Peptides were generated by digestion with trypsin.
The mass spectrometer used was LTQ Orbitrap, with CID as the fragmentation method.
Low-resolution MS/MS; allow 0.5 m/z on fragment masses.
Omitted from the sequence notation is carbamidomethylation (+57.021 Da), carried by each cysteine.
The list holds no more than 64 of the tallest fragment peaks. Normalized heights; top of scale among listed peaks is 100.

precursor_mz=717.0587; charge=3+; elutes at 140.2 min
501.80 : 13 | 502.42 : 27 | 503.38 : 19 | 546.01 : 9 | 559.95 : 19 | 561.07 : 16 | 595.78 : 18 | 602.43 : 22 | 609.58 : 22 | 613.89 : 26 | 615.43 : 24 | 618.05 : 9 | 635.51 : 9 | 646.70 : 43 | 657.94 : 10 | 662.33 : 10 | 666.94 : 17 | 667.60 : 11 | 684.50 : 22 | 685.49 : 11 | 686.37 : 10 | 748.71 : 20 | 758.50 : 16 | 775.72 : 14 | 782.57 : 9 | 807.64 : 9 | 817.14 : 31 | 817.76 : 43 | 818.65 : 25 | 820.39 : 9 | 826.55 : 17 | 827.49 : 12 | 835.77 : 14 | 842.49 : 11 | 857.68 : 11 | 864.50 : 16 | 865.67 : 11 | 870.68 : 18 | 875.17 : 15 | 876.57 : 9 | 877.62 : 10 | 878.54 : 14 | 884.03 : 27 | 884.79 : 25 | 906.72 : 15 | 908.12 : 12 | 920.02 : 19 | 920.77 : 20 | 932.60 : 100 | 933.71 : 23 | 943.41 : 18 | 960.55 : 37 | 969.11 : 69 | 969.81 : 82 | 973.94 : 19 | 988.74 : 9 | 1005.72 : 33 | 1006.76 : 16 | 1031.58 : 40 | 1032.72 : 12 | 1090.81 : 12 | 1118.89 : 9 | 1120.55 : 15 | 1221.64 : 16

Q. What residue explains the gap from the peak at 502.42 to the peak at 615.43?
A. gap=113.01; residue=leucine or isoleucine (L/I); residue mass=113.08

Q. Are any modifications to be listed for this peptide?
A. Modifications to report: none.

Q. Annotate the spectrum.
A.
502.42 y4
615.43 y5
932.60 y8
1031.58 y9
826.55 y14^2
884.03 y15^2
969.11 y17^2
646.70 y17^3
635.51 b6
748.71 b7
876.57 b8
1005.72 b9
1118.89 b10
559.95 b10^2
609.58 b11^2
666.94 b12^2
684.50 y6-H2O or y18^3
817.76 y7 or y14-H2O^2
933.71 y8 isotope
1006.76 b9 isotope
1032.72 y9 isotope

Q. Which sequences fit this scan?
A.
1. VIGIDHIKELVDDSINNVR - almost certain